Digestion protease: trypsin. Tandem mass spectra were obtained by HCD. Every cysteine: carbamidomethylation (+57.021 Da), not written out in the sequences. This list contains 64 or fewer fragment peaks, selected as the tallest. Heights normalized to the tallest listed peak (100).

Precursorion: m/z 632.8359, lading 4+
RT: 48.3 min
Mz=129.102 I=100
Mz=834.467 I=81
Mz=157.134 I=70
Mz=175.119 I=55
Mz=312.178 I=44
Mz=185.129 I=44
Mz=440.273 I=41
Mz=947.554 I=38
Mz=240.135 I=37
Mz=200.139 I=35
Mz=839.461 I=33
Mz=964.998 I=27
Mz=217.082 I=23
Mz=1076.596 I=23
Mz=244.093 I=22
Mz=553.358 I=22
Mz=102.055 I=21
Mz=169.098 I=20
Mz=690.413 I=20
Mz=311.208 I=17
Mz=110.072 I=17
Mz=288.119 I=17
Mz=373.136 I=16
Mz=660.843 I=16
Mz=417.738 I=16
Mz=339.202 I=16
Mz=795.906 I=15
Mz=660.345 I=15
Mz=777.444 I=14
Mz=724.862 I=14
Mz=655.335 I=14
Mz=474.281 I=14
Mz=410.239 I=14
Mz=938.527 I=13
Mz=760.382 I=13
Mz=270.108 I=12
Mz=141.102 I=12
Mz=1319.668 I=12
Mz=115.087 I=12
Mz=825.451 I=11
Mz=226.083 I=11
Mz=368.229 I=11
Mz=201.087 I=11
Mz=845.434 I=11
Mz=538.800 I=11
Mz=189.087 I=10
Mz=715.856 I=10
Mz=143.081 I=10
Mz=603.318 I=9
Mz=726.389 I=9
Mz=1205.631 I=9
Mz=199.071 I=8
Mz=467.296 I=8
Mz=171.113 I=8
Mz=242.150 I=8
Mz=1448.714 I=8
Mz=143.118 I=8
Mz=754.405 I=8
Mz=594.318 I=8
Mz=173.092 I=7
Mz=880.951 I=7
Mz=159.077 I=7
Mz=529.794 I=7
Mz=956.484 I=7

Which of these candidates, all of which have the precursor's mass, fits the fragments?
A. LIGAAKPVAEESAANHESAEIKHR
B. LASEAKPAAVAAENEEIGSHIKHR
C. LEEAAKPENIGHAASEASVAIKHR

B
Matching the b and y ions to the spectrum gives 4 for A, 26 for B and 4 for C.

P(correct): 99%
Ions assigned: 102.055: imm E, 110.072: imm H, 115.087: int AA-CO, 141.102: int PA-CO, 143.081: int AA, 143.118: int AV-CO, 157.134: a(2), 159.077: int AS, 169.098: int PA, 171.113: int AV, 173.092: int EA-CO, 175.119: y(1), 185.129: b(2), 189.087: int SE-CO, 199.071: int SE-H2O, 200.139: int AK, 201.087: int EA, 217.082: int SE, 226.083: int EN-H2O, 240.135: int PAA, 242.150: int AAV, 244.093: int EN, 270.108: int ASE-H2O, 288.119: int ASE, 312.178: y(2), 339.202: int PAAV, 368.229: int AKPA, 373.136: int ENE, 410.239: int PAAVA, 417.738: y(7)^2+, 440.273: y(3), 474.281: y(8)^2+, 529.794: y(9)-H2O^2+, 538.800: y(9)^2+, 553.358: y(4), 594.318: y(10)-H2O^2+, 603.318: y(10)^2+, 660.345: y(11)^2+, 660.843: y(11)^2+ isotope, 690.413: y(5), 715.856: y(12)-H2O^2+, 724.862: y(12)^2+, 760.382: y(13)^2+, 777.444: y(6), 795.906: y(14)^2+, 834.467: y(7), 839.461: b(9), 845.434: y(15)^2+, 880.951: y(16)^2+, 938.527: b(10), 947.554: y(8), 956.484: y(18)-NH3^2+, 964.998: y(18)^2+, 1076.596: y(9), 1205.631: y(10), 1319.668: y(11), 1448.714: y(12)